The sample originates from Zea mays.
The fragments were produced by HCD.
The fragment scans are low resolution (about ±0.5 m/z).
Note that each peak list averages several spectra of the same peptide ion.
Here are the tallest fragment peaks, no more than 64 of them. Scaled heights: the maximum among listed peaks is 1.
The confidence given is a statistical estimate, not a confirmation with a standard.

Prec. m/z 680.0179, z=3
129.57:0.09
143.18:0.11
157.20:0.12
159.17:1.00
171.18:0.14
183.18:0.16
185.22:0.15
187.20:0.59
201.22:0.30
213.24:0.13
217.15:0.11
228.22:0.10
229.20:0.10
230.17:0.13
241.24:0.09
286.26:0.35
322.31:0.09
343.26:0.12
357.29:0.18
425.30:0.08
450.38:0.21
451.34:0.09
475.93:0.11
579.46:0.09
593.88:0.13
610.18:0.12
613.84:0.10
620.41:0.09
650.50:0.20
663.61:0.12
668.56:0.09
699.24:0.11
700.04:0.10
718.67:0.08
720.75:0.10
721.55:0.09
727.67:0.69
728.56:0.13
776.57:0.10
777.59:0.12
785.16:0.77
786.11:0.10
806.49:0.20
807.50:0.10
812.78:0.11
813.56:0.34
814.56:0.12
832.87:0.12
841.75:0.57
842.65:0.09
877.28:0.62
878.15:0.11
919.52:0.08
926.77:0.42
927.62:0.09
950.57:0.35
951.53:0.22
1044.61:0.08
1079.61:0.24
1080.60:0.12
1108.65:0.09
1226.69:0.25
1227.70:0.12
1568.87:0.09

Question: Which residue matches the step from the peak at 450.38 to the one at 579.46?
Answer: The gap is 129.08, which matches glutamate (E), residue mass 129.04.

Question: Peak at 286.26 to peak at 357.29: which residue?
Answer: Gap 71.03: alanine (A), residue mass 71.04.

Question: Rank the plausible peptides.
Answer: SVVAIDGGLFEHYAEFRK
Certainty: 99%
Next best: -

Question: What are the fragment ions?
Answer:
y3 450.38
y4 579.46
y5 650.50
y6 813.56
y7 950.57
y7++ 475.93
y8 1079.61
y9 1226.69
y11++ 699.24
y12++ 727.67
y13 1568.87
y13++ 785.16
y14++ 841.75
y15++ 877.28
y16++ 926.77
b2 187.20
b3 286.26
b4 357.29
y12-H2O++ 718.67
a2 159.17
y6 iso1 814.56
y7 iso1 951.53
y8 iso1 1080.60
y9 iso1 1227.70

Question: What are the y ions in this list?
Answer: y3, y4, y5, y6, y7, y8, y9, y11, y12, y13, y14, y15 and y16.